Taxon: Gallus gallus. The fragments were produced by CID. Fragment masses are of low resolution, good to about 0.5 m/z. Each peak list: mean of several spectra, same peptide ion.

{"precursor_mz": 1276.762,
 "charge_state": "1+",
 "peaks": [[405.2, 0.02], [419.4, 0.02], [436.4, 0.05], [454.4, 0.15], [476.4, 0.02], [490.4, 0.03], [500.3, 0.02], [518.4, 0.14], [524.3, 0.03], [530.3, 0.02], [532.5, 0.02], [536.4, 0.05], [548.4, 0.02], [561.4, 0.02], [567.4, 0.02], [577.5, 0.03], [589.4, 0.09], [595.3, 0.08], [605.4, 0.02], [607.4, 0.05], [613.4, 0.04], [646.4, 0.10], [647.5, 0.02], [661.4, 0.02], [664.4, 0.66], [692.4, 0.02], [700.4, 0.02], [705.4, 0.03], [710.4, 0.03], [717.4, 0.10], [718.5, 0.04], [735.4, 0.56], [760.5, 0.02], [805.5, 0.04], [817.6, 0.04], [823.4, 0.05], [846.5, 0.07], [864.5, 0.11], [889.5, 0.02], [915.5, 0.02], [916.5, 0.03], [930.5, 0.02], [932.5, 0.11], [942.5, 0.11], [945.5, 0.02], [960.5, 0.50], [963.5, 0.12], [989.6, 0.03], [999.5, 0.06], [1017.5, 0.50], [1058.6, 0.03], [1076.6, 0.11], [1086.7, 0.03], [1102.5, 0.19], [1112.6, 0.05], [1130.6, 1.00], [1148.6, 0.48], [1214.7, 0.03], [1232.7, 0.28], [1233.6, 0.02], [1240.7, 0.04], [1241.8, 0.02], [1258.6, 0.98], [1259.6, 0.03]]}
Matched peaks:
664.4 → y6+
735.4 → y7+ +A
864.5 → y8+ +E
963.5 → y9+ +V
1076.6 → y10+ +I
960.5 → b9+
1017.5 → b10+ +G
1130.6 → b11+ +L
646.4 → y6-H2O+
717.4 → y7-H2O+
595.3 → b6-H2O+
942.5 → b9-H2O+
999.5 → b10-H2O+
1112.6 → b11-H2O+
932.5 → a9+
1258.6 → precursor-H2O+
647.5 → y6-H2O+ M+1
718.5 → y7-H2O+ M+1
Likeliest peptide: TVIVEAPIHGLK [0.99]
Mods: none
Chemical formula: C59H101N15O16
Monoisotopic mass: 1275.7551 Da
Intensity explained: 68%
Bond coverage: 8 of 11
Order not shown by the fragments: T1-V2, P7-H9